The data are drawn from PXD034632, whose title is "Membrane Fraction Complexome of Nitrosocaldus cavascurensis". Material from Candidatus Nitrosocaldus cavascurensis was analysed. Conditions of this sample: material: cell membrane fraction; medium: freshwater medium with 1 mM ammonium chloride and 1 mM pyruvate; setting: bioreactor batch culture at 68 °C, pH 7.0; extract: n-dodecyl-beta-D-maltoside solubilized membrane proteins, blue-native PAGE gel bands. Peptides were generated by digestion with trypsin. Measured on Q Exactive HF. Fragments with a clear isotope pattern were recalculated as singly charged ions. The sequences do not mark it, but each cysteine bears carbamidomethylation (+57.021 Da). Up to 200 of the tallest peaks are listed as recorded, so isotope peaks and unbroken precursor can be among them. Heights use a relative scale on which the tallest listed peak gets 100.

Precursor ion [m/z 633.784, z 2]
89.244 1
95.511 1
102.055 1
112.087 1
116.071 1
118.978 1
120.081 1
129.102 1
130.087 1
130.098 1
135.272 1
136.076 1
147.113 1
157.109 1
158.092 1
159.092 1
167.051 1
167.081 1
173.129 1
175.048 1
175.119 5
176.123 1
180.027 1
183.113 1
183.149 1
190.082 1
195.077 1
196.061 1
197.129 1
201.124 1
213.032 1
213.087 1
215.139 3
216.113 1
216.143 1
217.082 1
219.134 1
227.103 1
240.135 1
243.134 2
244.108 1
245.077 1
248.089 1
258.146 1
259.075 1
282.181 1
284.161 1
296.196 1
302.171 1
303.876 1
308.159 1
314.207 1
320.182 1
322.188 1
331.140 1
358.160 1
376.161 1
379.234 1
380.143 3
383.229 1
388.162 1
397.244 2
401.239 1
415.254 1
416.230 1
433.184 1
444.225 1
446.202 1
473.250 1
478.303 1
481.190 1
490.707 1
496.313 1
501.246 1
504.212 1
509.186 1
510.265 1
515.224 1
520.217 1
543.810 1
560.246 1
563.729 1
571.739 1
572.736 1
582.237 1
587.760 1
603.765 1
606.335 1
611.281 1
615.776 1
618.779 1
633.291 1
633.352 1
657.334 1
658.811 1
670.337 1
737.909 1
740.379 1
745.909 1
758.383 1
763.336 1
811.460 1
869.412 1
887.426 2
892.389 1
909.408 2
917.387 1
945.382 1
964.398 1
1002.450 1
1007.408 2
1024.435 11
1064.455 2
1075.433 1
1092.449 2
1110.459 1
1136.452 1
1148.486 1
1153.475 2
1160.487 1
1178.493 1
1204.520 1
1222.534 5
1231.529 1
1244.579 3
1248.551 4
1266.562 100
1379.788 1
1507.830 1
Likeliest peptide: IEDETFSTFR plus a sodium ion in place of a proton (+21.982 Da), site not determined [0.90]
Protein: Ammonia monooxygenase subunit B (amoB, A0A2I7UGI0)
Taxon: Candidatus Nitrosocaldus
Ions assigned: E immonium at 102.055 | R-NH3 immonium at 112.087 | F immonium at 120.081 | y1-H2O at 157.109 | y1-NH3 at 158.092 | y1 at 175.119 | y1 iso1 at 176.123 | a2 at 215.139 | a2 iso1 at 216.143 | b2 at 243.134 | y2 at 322.188 | b3 at 380.143 | a4 at 481.190 | y8-NH3++ at 504.212 | b4 at 509.186 | y4 at 510.265 | y5 at 657.334 | y6-H2O at 740.379 | y6 at 758.383 | y7-H2O at 869.412 | y7 at 887.426 | a8 at 917.387 | b8 at 945.382 | y8-NH3 at 1007.408 | y8 at 1024.435 | a9 at 1064.455 | b9 at 1092.449 | y9-NH3 at 1136.452 | y9 at 1153.475 | parent at 1266.562